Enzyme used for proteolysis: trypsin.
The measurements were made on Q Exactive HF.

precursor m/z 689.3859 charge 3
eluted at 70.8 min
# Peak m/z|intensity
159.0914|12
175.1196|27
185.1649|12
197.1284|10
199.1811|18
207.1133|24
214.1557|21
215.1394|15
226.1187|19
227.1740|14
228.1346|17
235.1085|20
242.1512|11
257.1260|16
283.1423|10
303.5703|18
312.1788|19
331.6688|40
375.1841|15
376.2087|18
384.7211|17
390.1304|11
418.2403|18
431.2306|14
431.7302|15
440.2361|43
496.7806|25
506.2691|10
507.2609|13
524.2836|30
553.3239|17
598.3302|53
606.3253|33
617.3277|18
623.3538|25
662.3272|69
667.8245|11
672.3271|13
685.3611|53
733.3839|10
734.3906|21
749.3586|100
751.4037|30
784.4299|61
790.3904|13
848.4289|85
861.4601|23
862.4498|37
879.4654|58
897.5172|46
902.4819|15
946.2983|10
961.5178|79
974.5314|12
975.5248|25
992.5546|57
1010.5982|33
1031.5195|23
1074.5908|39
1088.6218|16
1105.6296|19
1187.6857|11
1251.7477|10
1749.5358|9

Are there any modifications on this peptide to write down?
Yes. Modification entry: oxidation on M15.

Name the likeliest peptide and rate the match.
{"QLGPQVQQIILVSPM(+15.99)GVSR": "very high"}

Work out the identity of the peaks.
175.1196,y_1
418.2403,y_4
283.1423,y_5^2+
662.3272,y_6
331.6688,y_6^2+
749.3586,y_7
375.1841,y_7^2+
848.4289,y_8
961.5178,y_9
1074.5908,y_10
1187.6857,y_11
242.1512,b_2
524.2836,b_5
623.3538,b_6
751.4037,b_7
879.4654,b_8
992.5546,b_9
1105.6296,b_10
598.3302,y_6-CH4SO
685.3611,y_7-CH4SO
784.4299,y_8-CH4SO
897.5172,y_9-CH4SO
1010.5982,y_10-CH4SO
1251.7477,y_12-CH4SO
506.2691,b_5-H2O
507.2609,b_5-NH3
606.3253,b_6-NH3
734.3906,b_7-NH3
861.4601,b_8-H2O
862.4498,b_8-NH3
974.5314,b_9-H2O
975.5248,b_9-NH3
1088.6218,b_10-NH3
214.1557,a_2
199.1811,internal II-CO
226.1187,internal PQ
227.1740,internal II
228.1346,internal QV
257.1260,internal QQ